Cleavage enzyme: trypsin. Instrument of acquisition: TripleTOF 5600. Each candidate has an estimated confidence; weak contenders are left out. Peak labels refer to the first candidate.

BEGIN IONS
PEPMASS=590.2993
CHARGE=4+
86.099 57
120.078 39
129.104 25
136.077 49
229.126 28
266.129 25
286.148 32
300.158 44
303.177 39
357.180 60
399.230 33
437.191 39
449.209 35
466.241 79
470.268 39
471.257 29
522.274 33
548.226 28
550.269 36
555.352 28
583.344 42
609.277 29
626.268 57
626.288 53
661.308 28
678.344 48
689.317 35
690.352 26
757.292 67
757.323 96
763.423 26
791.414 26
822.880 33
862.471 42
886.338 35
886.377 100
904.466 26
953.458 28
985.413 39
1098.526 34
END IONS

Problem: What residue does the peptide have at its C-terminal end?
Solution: Arginine, R.

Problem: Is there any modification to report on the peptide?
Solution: Yes. To be listed: carbamidomethylation on C17.

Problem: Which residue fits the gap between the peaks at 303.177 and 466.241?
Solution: With a residue mass of 163.063, tyrosine (Y) matches the gap of 163.064.

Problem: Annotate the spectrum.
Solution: 303.177 -> y2 | 466.241 -> y3 | 626.268 -> y4 | 757.323 -> y5 | 886.338 -> y6 | 985.413 -> y7 | 1098.526 -> y8 | 300.158 -> b3 | 399.230 -> b4 | 470.268 -> b5 | 583.344 -> b6 | 286.148 -> y2-NH3 | 449.209 -> y3-NH3 | 822.880 -> y13-H2O^2 | 555.352 -> a6 | 357.180 -> GEVA internal | 437.191 -> QGNH internal | 86.099 -> imm L/I | 136.077 -> imm Y

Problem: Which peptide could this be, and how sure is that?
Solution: LGEVALLQGNHQIVEMC(cam)YQR - 99%

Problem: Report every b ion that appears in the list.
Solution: b3, b4, b5 and b6.

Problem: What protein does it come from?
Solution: Coatomer subunit alpha (COPA, P53621), residues 677 to 696.